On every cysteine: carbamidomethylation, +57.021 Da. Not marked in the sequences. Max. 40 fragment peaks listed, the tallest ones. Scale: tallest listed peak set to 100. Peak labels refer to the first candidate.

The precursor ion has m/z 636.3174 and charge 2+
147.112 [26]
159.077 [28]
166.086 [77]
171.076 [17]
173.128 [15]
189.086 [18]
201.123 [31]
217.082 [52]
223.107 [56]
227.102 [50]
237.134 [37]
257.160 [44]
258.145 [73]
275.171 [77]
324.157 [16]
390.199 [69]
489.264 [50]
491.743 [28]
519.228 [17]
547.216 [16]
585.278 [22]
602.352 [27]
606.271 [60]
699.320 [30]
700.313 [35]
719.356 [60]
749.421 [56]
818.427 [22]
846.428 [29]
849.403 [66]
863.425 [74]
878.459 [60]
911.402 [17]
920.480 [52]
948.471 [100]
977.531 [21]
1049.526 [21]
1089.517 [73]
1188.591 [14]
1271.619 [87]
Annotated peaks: y1 = 166.09, y2 = 223.11, int. VTG = 258.15, y3 = 324.16, b7 = 849.40, a8 = 920.48, b8 = 948.47, b9 = 1049.53, b10-NH3 = 1089.52, precursor = 1271.62
Possible identities:
1. ERYGETLVTGF 70%
2. anything else 30%

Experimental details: organism=Caenorhabditis elegans. Conditions of this sample: material: whole worm lysate, RNA bait pulldown; time: gravid adult; medium: NGM plates with E. coli HB101. Protease used: trypsin. Instrument | Q Exactive. The software merged each recognised isotope cluster into one peak at charge 1.